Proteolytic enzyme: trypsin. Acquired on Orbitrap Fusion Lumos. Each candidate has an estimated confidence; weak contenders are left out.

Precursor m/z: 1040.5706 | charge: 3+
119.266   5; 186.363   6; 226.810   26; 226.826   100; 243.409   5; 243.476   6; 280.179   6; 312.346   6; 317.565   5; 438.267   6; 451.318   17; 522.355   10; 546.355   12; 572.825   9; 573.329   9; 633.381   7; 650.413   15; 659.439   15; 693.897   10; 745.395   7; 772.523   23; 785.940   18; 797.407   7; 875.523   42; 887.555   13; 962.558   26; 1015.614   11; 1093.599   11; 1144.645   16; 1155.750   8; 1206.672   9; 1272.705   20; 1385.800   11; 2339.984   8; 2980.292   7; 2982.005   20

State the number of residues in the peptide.
Residues: 22.

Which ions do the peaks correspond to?
y1 +K(+304.21)	451.318
y2 +A	522.355
y3 +Q	650.413
y5 +PQ	875.523
y5^2+	438.267
y6 +S	962.558
y7 +M	1093.599
y8 +I	1206.672
b2 +(+304.21)-QL	546.355
b3 +L	659.439
b4 +L	772.523
b5 +D	887.555
b6 +Q	1015.614
b7 +E	1144.645
b8 +Q	1272.705
b9 +I	1385.800
y3-NH3	633.381

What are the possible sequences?
1. (+304.21)-QLLLDQEQINADEVIMSPQQAK(+304.21) | very high

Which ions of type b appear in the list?
b2, b3, b4, b5, b6, b7, b8 and b9.

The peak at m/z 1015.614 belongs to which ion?
The signal at m/z 1015.614 is annotated b6: the first 6 residues (QLLLDQ), charge 1+.

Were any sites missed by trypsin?
There are none.